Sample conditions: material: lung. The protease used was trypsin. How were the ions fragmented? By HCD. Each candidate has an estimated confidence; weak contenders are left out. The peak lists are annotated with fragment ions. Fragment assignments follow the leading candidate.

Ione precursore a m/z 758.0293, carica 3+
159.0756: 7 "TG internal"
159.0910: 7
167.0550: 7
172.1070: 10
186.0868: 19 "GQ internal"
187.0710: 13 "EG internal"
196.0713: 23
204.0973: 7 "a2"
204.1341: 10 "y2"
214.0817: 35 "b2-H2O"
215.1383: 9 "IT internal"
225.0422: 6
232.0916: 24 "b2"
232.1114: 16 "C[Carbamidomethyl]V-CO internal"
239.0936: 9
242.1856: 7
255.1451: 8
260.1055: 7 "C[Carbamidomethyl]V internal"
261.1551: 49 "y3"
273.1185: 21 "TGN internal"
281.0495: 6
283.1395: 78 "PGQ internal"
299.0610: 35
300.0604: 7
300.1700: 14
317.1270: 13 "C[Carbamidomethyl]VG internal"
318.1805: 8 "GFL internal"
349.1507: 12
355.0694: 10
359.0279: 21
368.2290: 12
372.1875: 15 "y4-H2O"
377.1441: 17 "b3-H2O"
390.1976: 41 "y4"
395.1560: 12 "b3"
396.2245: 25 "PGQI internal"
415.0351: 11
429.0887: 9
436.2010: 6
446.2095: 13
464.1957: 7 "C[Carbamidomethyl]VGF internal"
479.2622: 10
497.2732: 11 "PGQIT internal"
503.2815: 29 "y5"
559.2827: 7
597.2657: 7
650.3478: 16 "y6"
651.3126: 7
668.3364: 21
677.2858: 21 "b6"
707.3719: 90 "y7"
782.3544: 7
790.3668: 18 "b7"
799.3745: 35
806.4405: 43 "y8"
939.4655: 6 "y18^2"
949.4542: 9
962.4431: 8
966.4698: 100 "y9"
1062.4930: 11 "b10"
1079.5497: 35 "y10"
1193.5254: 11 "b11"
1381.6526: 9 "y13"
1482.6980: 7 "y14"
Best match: [Carbamidomethyl]-SSYPGQITGNMIC[Carbamidomethyl]VGFLEGGK [65%]